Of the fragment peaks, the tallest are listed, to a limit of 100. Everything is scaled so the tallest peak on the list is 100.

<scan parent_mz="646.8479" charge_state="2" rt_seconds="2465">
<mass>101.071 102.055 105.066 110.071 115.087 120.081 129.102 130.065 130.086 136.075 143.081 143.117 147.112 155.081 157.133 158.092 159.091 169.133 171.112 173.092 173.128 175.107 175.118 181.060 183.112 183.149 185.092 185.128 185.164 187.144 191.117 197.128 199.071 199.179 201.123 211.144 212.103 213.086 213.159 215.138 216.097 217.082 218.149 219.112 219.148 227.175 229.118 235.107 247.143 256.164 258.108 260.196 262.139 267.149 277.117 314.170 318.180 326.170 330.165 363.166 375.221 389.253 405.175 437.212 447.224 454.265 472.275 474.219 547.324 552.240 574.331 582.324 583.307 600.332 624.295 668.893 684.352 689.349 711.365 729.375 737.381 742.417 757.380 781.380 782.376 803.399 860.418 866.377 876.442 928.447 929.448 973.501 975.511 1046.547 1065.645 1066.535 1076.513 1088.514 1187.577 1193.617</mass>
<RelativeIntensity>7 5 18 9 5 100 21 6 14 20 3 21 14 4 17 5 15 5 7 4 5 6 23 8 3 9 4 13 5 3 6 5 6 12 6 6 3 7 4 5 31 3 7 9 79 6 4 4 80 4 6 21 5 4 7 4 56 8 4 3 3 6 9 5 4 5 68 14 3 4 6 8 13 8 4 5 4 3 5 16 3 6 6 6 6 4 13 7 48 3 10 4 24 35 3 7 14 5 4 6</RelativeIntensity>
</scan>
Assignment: VFAVFEQPDIK (possible, 50%) / VFAVFEQPDLK (possible, 50%)
Peak annotations (top candidate): 101.071 (imm Q); 102.055 (imm E); 120.081 (imm F); 129.102 (y1-H2O); 130.086 (y1-NH3); 143.117 (internal AV-CO); 147.112 (y1); 171.112 (internal AV); 185.092 (internal PD-CO); 191.117 (internal FA-CO); 201.123 (internal DI-CO); 213.086 (internal PD); 219.112 (internal FA); 219.148 (a2); 229.118 (internal DI); 247.143 (b2); 258.108 (internal EQ); 260.196 (y2); 277.117 (internal FE); 318.180 (b3); 326.170 (internal PDI); 375.221 (y3); 405.175 (internal FEQ); 447.224 (internal AVFE); 454.265 (y4-H2O); 472.275 (y4); 582.324 (y5-H2O); 583.307 (y5-NH3); 600.332 (y5); 711.365 (y6-H2O); 729.375 (y6); 803.399 (b7-H2O); 876.442 (y7); 975.511 (y8); 1046.547 (y9); 1193.617 (y10)

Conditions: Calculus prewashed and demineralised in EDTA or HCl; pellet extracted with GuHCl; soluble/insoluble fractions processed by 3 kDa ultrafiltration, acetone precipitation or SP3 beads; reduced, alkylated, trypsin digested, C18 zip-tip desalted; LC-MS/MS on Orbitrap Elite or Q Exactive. Conditions of this sample: organism: Homo sapiens; material: ancient dental calculus; protein fraction: insoluble (GuHCl). Protease: trypsin.